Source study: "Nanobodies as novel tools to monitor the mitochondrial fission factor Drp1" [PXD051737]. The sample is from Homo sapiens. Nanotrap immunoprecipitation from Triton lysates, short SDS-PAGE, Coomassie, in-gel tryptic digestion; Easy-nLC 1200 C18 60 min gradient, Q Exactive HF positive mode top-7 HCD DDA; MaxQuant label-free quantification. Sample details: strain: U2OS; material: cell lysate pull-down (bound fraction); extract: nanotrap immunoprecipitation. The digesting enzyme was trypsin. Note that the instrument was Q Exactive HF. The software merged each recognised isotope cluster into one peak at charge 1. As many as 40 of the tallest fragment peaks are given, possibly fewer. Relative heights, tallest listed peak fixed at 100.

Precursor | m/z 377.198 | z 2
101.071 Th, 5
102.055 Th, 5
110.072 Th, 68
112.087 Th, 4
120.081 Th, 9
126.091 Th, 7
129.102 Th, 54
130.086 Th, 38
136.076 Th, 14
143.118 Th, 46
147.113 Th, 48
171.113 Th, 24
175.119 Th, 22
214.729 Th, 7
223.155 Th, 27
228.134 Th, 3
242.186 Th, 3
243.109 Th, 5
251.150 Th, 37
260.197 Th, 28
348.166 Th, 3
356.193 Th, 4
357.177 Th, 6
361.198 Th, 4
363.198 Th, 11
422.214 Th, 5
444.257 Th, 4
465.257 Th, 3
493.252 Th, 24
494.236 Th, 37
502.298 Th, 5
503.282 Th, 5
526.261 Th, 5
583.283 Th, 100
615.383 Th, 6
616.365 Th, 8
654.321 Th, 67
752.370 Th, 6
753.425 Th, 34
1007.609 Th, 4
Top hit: VAGYSTR
How sure: very high
Modified residues: none; Molecular formula: C32H52N10O11; Calculated monoisotopic mass: 752.3817 Da; Backbone bonds with an ion: 5 of 6; From protein: Dehydrogenase/reductase SDR family member 2, mitochondrial (DHRS2, Q13268); Residues: 273-279
Assigned peaks:
101.071 Th, 5 <n/a>
102.055 Th, 5 <n/a>
110.072 Th, 68 <n/a>
112.087 Th, 4 <imm R-NH3>
120.081 Th, 9 <n/a>
126.091 Th, 7 <n/a>
129.102 Th, 54 <n/a>
130.086 Th, 38 <n/a>
136.076 Th, 14 <imm Y>
143.118 Th, 46 <a2>
147.113 Th, 48 <n/a>
171.113 Th, 24 <b2>
175.119 Th, 22 <y1>
214.729 Th, 7 <n/a>
223.155 Th, 27 <n/a>
228.134 Th, 3 <b3>
242.186 Th, 3 <n/a>
243.109 Th, 5 <n/a>
251.150 Th, 37 <n/a>
260.197 Th, 28 <n/a>
348.166 Th, 3 <n/a>
356.193 Th, 4 <n/a>
357.177 Th, 6 <n/a>
361.198 Th, 4 <n/a>
363.198 Th, 11 <y3>
422.214 Th, 5 <n/a>
444.257 Th, 4 <n/a>
465.257 Th, 3 <n/a>
493.252 Th, 24 <n/a>
494.236 Th, 37 <n/a>
502.298 Th, 5 <n/a>
503.282 Th, 5 <n/a>
526.261 Th, 5 <y4>
583.283 Th, 100 <y5>
615.383 Th, 6 <n/a>
616.365 Th, 8 <n/a>
654.321 Th, 67 <y6>
752.370 Th, 6 <n/a>
753.425 Th, 34 <n/a>
1007.609 Th, 4 <n/a>